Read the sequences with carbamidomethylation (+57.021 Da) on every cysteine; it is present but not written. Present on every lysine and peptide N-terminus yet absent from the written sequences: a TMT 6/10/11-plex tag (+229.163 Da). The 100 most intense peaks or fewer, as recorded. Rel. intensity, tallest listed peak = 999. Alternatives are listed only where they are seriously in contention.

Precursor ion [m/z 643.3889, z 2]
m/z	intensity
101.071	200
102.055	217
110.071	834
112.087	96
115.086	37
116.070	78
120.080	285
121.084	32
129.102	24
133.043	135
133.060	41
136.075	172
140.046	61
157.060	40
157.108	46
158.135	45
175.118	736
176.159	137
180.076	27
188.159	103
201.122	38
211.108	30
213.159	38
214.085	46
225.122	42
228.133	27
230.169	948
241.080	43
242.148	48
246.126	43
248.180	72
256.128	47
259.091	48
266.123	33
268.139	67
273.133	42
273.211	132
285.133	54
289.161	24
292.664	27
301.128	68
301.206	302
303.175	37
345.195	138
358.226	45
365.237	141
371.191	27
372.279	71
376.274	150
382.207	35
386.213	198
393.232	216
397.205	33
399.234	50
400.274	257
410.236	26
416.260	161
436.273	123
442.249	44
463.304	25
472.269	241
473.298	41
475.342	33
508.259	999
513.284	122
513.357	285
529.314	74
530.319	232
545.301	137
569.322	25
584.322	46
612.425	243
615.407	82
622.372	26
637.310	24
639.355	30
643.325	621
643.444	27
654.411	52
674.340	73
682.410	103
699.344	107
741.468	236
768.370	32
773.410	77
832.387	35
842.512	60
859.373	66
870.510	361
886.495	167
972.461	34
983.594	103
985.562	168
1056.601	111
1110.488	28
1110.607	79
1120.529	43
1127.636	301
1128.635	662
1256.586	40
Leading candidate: AVLVEELQR
Estimated confidence: 99%
PTMs: only the fixed ones; Calculated monoisotopic mass: 1284.7604 Da; Precursor error: +2.2 ppm; Explained intensity: 38%; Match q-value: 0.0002; Protein match: Xylose isomerase-like TIM barrel domain-containing protein (NEMVEDRAFT_v1g129329, A7SS16); Position in protein: 88-96; Neutral mass: 1284.763 Da; Residues the ladder does not order: none
Labelled peaks: 101.071 imm Q, 102.055 imm E, 112.087 imm R-NH3, 157.108 y1-H2O, 175.118 y1, 230.169 cleaved tag, 273.211 a1, 301.206 b1, 303.175 y2, 371.191 ELQ internal, 372.279 a2, 399.234 y3-NH3, 400.274 b2, 416.260 y3, 513.357 b3, 545.301 y4, 612.425 b4, 674.340 y5, 741.468 b5, 773.410 y6, 842.512 a6, 870.510 b6, 886.495 y7, 983.594 b7, 985.562 y8

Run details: Species sampled: Nematostella vectensis. Recorded for this sample: material: decellularized mesoglea (extracellular matrix). The digest was prepared with trypsin. Measurements were performed with Q Exactive as the instrument.